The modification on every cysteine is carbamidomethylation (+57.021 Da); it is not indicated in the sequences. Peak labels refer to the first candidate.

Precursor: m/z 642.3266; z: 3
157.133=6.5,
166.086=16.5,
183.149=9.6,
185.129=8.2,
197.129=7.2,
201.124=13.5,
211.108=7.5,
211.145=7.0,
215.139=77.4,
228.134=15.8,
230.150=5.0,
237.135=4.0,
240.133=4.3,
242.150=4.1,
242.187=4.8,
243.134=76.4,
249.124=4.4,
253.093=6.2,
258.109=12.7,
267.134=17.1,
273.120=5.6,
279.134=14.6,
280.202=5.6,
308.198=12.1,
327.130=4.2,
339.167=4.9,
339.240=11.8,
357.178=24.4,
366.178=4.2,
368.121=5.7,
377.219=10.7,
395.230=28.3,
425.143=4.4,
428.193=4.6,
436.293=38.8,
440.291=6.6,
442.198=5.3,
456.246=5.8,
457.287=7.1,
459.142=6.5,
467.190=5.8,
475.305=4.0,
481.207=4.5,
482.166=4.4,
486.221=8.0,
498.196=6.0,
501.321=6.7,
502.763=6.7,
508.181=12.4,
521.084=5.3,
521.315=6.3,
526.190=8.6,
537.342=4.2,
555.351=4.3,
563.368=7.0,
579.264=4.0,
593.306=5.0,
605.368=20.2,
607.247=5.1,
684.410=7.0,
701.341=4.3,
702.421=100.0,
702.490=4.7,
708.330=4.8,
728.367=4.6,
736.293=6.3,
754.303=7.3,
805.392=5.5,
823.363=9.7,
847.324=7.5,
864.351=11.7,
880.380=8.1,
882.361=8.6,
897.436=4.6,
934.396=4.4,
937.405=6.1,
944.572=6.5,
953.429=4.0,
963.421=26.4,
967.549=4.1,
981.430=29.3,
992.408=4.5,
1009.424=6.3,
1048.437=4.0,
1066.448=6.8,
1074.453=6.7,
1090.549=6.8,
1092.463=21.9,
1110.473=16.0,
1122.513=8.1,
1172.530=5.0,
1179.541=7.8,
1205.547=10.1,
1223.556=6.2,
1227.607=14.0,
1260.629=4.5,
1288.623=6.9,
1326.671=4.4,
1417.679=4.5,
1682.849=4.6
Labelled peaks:
- 166.086: y1
- 267.134: y2
- 395.230: y3
- 605.368: y5
- 702.421: y6
- 1090.549: y10
- 1227.607: y11
- 1326.671: y12
- 728.367: y13++
- 1682.849: y15
- 243.134: b2
- 1122.513: b10
- 1223.556: b11
- 1417.679: b13
- 249.124: y2-H2O
- 377.219: y3-H2O
- 684.410: y6-H2O
- 897.436: y16-H2O++
- 1205.547: b11-H2O
- 215.139: a2
- 308.198: int. PPI
- 339.167: int. EVQ-H2O
- 339.240: int. PIK
- 357.178: int. EVQ
- 366.178: int. EVH
- 368.121: int. HDD
- 425.143: int. HDDG
- 436.293: int. PPIK
- 440.291: int. PIKT
- 456.246: int. VQEV
- 467.190: int. VHDD
- 481.207: int. EVHD
- 486.221: int. EVQE
- 537.342: int. PPIKT
Best match: IEVQEVHDDGTPPIKTF 0.99
PTMs: none | Elemental formula: C86H133N21O29 | Precursor neutral mass: 1923.958 Da | Order not shown by the fragments: I1-E2, V3-Q4, D8-G10

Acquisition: Organism: Caenorhabditis elegans. The proteins had been digested by chymotrypsin.